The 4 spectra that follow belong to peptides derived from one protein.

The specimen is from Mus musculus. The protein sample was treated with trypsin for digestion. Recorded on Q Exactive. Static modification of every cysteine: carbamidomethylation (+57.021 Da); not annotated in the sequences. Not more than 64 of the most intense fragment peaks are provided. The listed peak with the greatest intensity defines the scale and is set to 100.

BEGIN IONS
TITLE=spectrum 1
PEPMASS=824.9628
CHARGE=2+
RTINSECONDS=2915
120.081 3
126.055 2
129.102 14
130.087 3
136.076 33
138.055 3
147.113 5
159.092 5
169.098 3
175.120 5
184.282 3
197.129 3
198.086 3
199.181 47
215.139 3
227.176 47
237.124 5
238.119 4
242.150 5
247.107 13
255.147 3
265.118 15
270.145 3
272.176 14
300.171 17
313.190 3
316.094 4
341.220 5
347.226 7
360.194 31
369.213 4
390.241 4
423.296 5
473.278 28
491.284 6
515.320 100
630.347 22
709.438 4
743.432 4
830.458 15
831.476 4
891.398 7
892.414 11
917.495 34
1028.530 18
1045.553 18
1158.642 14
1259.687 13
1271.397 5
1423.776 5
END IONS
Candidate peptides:
1) LIYTLQSSIDPASLK (prob. 99%)
Fragment annotation:
515.320: y5
227.176: b2
199.181: a2
917.495: y9
136.076: Y immonium
473.278: b4-H2O
630.347: y6
1045.553: y10
1028.530: y10-NH3
830.458: y8
265.118: internal YT
1158.642: y11
129.102: y1-H2O
1259.687: y12
247.107: internal YT-H2O
347.226: y3
491.284: b4
237.124: internal YT-CO
242.150: internal LQ
147.113: y1
743.432: y7
390.241: b3
369.213: internal PASL
197.129: internal TL-H2O
169.098: internal PA
215.139: internal TL
130.087: y1-NH3

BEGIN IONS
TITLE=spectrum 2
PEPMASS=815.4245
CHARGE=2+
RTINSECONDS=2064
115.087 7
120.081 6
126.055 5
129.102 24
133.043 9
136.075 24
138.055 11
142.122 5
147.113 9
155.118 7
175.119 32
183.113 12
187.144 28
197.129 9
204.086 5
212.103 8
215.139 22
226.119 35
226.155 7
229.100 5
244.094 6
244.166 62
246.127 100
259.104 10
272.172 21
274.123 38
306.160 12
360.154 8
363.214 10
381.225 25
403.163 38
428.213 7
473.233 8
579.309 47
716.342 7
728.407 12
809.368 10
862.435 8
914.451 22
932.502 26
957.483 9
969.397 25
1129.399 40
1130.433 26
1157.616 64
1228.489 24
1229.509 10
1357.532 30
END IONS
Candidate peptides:
1) ITSGNPQGFFSIHPK (prob. 99%)
Fragment annotation:
1157.616: y10
244.166: y2
579.309: y10²⁺
187.144: a2
932.502: y8
381.225: y3
129.102: y1-H2O
215.139: b2
728.407: y6
259.104: internal SGN
363.214: y3-H2O
147.113: y1
197.129: b2-H2O
473.233: b5
360.154: internal TSGN
226.155: y2-H2O
120.081: F immonium

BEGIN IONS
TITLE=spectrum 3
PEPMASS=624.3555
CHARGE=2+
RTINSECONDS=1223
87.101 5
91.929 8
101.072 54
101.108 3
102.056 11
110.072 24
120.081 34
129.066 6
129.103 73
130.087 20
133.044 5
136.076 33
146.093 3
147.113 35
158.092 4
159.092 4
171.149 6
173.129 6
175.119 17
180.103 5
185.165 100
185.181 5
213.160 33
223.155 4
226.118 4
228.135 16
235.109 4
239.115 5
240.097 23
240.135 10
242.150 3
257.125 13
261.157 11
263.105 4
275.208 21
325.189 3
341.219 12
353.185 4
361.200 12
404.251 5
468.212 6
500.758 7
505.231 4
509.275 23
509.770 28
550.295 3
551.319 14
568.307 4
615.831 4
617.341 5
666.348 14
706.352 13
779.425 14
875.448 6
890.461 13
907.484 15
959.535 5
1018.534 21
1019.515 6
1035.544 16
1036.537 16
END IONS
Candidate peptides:
1) IVQQLDFEKK (prob. 99%)
Fragment annotation:
185.165: a2
129.103: y1-H2O
101.072: Q immonium
147.113: y1
120.081: F immonium
213.160: b2
509.770: y8-NH3²⁺
509.275: y8-H2O²⁺
275.208: y2
130.087: y1-NH3
228.135: internal VQ
1035.544: y8
907.484: y7
551.319: y4
666.348: y5
779.425: y6
257.125: internal QQ
890.461: y7-NH3
341.219: b3
102.056: E immonium
404.251: y3
263.105: internal DF
235.109: internal DF-CO
505.231: internal LDFE
242.150: internal QL
101.108: K immonium

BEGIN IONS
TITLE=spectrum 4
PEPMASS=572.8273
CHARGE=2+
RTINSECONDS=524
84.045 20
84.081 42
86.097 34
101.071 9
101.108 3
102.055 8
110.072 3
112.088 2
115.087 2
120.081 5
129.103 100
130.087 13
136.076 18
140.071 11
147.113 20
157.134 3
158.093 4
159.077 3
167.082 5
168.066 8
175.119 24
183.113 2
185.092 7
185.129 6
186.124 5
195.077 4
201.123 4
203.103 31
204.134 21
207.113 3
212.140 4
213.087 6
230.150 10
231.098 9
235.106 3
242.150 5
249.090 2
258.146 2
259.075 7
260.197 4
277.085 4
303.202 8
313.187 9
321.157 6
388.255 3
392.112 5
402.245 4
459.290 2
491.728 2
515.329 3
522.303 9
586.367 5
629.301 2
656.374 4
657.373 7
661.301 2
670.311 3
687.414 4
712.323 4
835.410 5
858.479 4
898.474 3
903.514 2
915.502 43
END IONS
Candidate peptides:
1) TKGGNTAILNR (prob. 99%)
Fragment annotation:
915.502: y9
84.081: K-NH3 immonium
86.097: L/I immonium
175.119: y1
230.150: b2
522.303: y10²⁺
586.367: y5
158.093: y1-NH3
858.479: y8
402.245: y3
212.140: b2-H2O
687.414: y6
101.108: K immonium
898.474: y9-NH3
515.329: y4
112.088: R-NH3 immonium

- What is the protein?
  FAT atypical cadherin 1 (Fat1, A0A1L1SQU7).